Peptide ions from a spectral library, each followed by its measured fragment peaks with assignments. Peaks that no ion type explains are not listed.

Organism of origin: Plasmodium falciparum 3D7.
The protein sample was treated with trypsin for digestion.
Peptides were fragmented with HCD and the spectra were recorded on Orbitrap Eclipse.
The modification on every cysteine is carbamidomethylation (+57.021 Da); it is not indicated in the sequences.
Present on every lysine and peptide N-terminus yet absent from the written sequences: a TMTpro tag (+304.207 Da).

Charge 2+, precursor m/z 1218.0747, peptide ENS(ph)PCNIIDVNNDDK
305.215 = 80 tag ion
372.134 = 13 internal PCN
406.263 = 21 a1
434.258 = 55 b1
451.321 = 100 y1
485.218 = 10 internal PCNI
520.305 = 7 a2
548.301 = 34 b2
566.348 = 39 y2
617.322 = 85 b3-H3PO4
681.375 = 8 y3
795.418 = 12 y4
892.430 = 5 y5-NH3
909.458 = 16 y5
988.449 = 18 b6-H3PO4
1008.529 = 18 y6
1123.559 = 10 y7
1124.558 = 11 y7 13C
1236.639 = 6 y8
1237.643 = 8 y8 13C
1329.648 = 9 b9-H3PO4
Certainty: almost certain, 99%

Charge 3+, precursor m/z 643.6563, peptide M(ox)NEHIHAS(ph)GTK
110.071 = 100 immonium H
305.214 = 25 tag ion
416.700 = 28 b4²⁺
443.757 = 32 y6-H3PO4²⁺
451.320 = 32 y1
473.243 = 7 b5²⁺
492.745 = 12 y6²⁺
502.293 = 8 b2-CH4SO
552.368 = 6 y2
566.292 = 7 b2
609.389 = 30 y3
610.996 = 6 p-H3PO4³⁺
631.337 = 45 b3-CH4SO
678.411 = 36 y4-H3PO4
695.335 = 27 b3
749.448 = 53 y5-H3PO4
768.396 = 54 b4-CH4SO
804.404 = 8 a4
832.394 = 30 b4
881.478 = 18 b5-CH4SO
886.506 = 19 y6-H3PO4
945.475 = 13 b5
999.591 = 6 y7-H3PO4
1018.539 = 6 b6-CH4SO
Certainty: almost certain, 99%